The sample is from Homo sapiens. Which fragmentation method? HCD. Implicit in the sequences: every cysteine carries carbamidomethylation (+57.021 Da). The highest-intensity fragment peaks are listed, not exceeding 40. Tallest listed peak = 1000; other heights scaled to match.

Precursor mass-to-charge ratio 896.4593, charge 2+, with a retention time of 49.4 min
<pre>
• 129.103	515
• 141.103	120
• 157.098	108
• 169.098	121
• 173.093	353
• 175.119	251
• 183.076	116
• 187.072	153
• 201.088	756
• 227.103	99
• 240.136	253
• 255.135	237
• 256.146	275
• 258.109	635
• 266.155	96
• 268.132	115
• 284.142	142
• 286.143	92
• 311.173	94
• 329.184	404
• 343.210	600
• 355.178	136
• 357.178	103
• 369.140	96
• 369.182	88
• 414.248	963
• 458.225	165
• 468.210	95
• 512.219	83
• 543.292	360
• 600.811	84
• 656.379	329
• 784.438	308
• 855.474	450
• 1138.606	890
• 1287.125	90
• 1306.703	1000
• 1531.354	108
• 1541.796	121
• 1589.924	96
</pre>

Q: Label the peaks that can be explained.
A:
175.12,y1
343.21,y3
414.25,y4
543.29,y5
656.38,y6
784.44,y7
855.47,y8
1138.61,y10
1306.70,y12
201.09,b2
258.11,b3
357.18,b4
183.08,b2-H2O
468.21,b5-H2O
173.09,a2
329.18,a4
129.10,int. GV-CO
141.10,int. PA-CO
157.10,int. GV
169.10,int. PA
187.07,int. EG
227.10,int. EP
240.14,int. APA
256.15,int. PW-CO
268.13,int. EGV-H2O
284.14,int. PW
286.14,int. EGV
355.18,int. APW
369.18,int. EAPA

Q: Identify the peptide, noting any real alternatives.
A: {"AEGVEPAPWAQLEAPAR": "99%"}

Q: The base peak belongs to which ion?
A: The signal at m/z 1306.703 is annotated y12: the last 12 residues (PAPWAQLEAPAR), charge 1+.

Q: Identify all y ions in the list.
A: y1, y3, y4, y5, y6, y7, y8, y10 and y12.

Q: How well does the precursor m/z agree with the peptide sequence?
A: Since the calculated m/z is 896.4549, the error works out to +5.0 ppm.